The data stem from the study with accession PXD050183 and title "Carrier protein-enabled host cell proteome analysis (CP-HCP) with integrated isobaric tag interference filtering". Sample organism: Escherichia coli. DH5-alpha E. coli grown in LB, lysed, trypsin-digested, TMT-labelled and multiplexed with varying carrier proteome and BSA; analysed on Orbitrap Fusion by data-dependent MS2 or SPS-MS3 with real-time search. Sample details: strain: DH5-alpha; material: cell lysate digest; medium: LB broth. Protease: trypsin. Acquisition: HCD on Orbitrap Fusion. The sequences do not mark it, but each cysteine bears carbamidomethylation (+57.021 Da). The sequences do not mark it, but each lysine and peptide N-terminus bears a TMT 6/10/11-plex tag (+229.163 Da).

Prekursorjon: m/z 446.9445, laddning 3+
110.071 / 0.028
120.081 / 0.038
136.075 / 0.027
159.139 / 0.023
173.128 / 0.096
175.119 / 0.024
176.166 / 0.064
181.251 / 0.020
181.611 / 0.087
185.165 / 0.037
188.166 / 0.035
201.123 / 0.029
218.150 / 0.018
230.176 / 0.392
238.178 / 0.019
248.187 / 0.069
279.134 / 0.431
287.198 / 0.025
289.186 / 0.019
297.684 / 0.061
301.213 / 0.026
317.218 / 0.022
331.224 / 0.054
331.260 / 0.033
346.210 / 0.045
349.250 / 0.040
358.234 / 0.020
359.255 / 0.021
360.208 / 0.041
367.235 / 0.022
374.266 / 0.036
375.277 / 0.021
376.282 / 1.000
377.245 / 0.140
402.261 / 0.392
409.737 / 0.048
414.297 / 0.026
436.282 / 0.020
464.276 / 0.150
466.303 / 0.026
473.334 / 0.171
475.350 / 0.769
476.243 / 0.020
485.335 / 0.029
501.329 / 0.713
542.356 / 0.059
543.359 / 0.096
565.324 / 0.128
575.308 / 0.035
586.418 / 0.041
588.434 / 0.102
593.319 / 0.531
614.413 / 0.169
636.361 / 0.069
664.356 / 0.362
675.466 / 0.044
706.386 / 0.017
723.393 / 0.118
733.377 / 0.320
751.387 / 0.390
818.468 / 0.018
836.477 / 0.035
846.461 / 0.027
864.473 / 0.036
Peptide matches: {"FSEASLVK": "firm"}
Modifications: only the fixed ones
Mass error: +11.7 ppm
Share of listed intensity explained: 55%
Protein: DNA topoisomerase 1 (topA, P06612)
Matched peaks: 120.081 = imm(F), 238.178 = y_2²⁺, 349.250 = a_1, 359.255 = y_1-NH3, 376.282 = y_1, 377.245 = b_1, 436.282 = a_2, 464.276 = b_2, 475.350 = y_2, 565.324 = a_3, 575.308 = b_3-H2O, 588.434 = y_3, 593.319 = b_3, 636.361 = a_4, 664.356 = b_4, 675.466 = y_4, 723.393 = a_5, 733.377 = b_5-H2O, 751.387 = b_5, 836.477 = a_6, 846.461 = b_6-H2O, 864.473 = b_6